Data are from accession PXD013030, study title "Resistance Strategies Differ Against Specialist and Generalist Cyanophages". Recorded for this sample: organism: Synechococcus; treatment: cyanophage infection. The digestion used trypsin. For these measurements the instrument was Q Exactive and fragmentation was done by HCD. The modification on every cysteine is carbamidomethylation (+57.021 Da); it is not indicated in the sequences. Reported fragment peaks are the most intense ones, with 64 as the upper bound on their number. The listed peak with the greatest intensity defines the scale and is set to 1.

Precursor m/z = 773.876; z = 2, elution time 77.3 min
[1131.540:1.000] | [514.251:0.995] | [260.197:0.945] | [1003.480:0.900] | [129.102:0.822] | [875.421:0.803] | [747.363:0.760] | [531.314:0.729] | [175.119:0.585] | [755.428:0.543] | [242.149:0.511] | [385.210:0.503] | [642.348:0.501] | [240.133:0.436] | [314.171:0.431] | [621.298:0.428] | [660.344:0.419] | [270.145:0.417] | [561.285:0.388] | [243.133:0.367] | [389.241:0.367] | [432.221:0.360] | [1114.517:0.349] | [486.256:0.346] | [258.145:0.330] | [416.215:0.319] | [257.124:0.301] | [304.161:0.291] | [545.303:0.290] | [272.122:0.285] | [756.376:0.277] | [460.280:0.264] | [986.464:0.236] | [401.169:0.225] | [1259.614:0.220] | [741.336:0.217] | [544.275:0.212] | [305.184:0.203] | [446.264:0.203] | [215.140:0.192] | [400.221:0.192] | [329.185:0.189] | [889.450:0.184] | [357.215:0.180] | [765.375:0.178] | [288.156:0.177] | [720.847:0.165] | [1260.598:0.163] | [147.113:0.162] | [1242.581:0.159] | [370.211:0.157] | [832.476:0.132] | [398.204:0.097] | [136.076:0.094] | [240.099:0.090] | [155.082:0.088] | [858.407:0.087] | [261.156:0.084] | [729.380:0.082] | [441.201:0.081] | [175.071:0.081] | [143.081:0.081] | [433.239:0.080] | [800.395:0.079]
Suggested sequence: SSLQQQQSDLQER (confidence 99%)
Explained intensity: 44%
Bonds covered: 10 of 12
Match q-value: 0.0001
Observed mass: 1545.737 Da
Assigned peaks: 175.119 [y1], 304.161 [y2], 432.221 [y3], 545.303 [y4], 747.363 [y6], 875.421 [y7], 1003.480 [y8], 1131.540 [y9], 1259.614 [y10], 175.071 [b2], 288.156 [b3], 416.215 [b4], 544.275 [b5], 800.395 [b7], 858.407 [y7-NH3], 986.464 [y8-NH3], 1114.517 [y9-NH3], 1242.581 [y10-NH3], 621.298 [y10-H2O++], 270.145 [b3-H2O], 398.204 [b4-H2O], 765.375 [parent-NH3++], 242.149 [LQ internal], 257.124 [QQ internal], 329.185 [SLQ internal], 370.211 [LQQ internal]